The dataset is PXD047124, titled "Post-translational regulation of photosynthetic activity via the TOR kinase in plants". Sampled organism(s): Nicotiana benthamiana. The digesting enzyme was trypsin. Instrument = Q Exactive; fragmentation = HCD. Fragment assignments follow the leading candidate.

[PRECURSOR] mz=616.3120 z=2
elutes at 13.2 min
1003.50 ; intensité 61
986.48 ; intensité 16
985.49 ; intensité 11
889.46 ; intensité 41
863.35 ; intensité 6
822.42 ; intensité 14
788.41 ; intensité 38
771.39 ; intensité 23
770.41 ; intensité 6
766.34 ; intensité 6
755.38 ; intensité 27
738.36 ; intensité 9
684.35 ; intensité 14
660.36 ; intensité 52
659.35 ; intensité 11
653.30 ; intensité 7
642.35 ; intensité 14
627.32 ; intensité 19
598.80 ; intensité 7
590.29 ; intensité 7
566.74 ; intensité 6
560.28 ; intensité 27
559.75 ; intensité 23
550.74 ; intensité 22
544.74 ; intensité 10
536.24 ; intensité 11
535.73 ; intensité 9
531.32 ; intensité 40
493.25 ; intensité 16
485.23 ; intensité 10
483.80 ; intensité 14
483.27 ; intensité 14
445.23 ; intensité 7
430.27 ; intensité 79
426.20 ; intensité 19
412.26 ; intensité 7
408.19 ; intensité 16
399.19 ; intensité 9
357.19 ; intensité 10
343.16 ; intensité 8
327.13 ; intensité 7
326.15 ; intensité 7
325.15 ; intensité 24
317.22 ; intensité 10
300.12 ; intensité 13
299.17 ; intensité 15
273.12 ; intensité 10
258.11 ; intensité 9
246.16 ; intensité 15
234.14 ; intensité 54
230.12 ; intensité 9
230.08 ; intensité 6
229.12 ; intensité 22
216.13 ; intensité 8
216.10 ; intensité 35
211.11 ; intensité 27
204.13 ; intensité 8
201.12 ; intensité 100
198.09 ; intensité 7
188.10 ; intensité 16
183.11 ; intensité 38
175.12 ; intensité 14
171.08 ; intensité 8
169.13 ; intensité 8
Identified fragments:
234.14: y2 +SK
430.27: y4 +PV
531.32: y5 +T
660.36: y6 +E
788.41: y7 +Q
889.46: y8 +T
445.23: y8++
1003.50: y9 +N
229.12: b2 +EV
343.16: b3 +N
216.13: y2-H2O
412.26: y4-H2O
642.35: y6-H2O
770.41: y7-H2O
771.39: y7-NH3
985.49: y9-H2O
986.48: y9-NH3
493.25: y9-H2O++
211.11: b2-H2O
325.15: b3-H2O
426.20: b4-H2O
201.12: a2
188.10: int(NT-CO)
198.09: int(NT-H2O)
216.10: int(NT)
230.12: int(TQ)
258.11: int(QE)
Ranked matches:
1. EVNTQETPVSK [99%]
Molecular formula: C51H86N14O21; Precursor error: +0.2 ppm; Explained intensity: 62%; Bonds covered: 7 of 10; Measured neutral mass: 1230.609 Da